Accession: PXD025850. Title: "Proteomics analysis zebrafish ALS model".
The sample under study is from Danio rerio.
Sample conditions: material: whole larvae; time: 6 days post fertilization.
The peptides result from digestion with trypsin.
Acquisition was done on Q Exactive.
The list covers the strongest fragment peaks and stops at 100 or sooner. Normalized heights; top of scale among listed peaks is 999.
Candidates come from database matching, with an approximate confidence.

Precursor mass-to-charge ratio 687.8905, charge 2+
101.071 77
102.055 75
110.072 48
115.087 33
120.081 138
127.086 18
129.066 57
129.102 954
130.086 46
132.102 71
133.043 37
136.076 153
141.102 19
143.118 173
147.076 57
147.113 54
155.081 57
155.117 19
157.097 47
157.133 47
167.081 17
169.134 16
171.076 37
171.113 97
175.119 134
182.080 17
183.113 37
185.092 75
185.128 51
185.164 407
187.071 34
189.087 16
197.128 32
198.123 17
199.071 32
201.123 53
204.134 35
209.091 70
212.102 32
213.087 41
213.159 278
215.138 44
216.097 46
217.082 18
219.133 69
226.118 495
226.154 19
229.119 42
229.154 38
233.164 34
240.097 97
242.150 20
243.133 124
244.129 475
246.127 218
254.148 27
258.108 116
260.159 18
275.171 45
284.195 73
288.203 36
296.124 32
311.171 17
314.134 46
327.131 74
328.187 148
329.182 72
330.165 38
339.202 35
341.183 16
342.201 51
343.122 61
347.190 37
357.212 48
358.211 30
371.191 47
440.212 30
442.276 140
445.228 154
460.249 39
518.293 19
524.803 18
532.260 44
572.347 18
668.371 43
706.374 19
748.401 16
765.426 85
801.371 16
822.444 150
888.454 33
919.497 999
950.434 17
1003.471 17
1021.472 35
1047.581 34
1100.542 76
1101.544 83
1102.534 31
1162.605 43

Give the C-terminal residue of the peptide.
R = arginine.

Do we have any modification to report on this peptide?
No modifications to list.

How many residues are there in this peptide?
Its length is 13 residues.

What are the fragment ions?
  919.497 y9
  185.164 a2
  213.159 b2
  822.444 y8
  328.187 b3
  442.276 y4
  175.119 y1
  765.426 y7
  102.055 immonium E
  357.212 LDK internal
  1162.605 y11
  668.371 y6
  460.249 y9^2
  288.203 y2
  1047.581 y10
  748.401 y7-NH3
  341.183 DKP internal

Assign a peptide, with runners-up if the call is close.
VLDKPGPPEGPLR, probability 99%

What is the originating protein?
Titin isoform X1 (ttn.1, A0AC58GHJ4), residues 18059 to 18071.

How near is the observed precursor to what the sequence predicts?
Against the calculated m/z of 687.8906, the error is -0.2 ppm.